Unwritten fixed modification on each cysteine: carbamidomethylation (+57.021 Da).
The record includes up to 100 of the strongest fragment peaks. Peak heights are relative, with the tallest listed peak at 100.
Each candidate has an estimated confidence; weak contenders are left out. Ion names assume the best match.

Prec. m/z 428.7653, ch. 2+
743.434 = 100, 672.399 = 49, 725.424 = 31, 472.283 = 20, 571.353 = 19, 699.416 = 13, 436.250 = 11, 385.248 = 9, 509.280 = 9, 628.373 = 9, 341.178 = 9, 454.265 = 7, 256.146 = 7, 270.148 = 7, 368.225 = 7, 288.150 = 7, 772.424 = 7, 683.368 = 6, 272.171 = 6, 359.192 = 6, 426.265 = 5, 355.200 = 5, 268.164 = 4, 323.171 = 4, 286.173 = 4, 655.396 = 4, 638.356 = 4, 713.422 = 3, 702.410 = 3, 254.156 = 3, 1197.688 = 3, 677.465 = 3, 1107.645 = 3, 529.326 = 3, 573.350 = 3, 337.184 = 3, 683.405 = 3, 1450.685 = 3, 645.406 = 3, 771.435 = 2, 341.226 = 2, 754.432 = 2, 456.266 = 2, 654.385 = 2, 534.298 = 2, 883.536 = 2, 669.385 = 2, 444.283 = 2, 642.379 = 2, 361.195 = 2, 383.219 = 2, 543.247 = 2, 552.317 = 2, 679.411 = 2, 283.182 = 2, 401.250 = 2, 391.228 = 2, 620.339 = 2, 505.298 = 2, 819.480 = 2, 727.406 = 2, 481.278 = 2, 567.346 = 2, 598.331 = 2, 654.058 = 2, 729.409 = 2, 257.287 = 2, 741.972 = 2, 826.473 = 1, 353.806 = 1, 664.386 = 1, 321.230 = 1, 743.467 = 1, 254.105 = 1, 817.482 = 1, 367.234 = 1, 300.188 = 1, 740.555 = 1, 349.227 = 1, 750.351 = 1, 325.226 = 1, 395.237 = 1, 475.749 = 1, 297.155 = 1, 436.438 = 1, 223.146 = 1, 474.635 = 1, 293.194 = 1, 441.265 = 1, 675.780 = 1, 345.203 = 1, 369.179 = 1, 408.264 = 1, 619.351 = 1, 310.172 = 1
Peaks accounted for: 268.164 -> b3-H2O, 272.171 -> y2, 286.173 -> b3, 300.188 -> int. TVV, 355.200 -> y3-H2O, 367.234 -> b4-H2O, 385.248 -> b4, 454.265 -> y4-H2O, 472.283 -> y4, 567.346 -> b6-H2O, 571.353 -> y5, 654.385 -> y6-H2O, 664.386 -> b7-H2O, 672.399 -> y6, 725.424 -> y7-H2O, 743.434 -> y7
Possible sequences: {"LATVVTPR": "99%"}
Mods: none | Elemental formula: C38H69N11O11 | Theoretical neutral mass: 855.5178 Da | Intensity explained: 54% | Backbone bonds with an ion: 5 of 7 | Measured neutral mass: 855.516 Da | Residues the ladder does not order: V5-T6, P7-R8

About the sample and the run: Protease used: trypsin. Mass spectrometer: timsTOF Pro.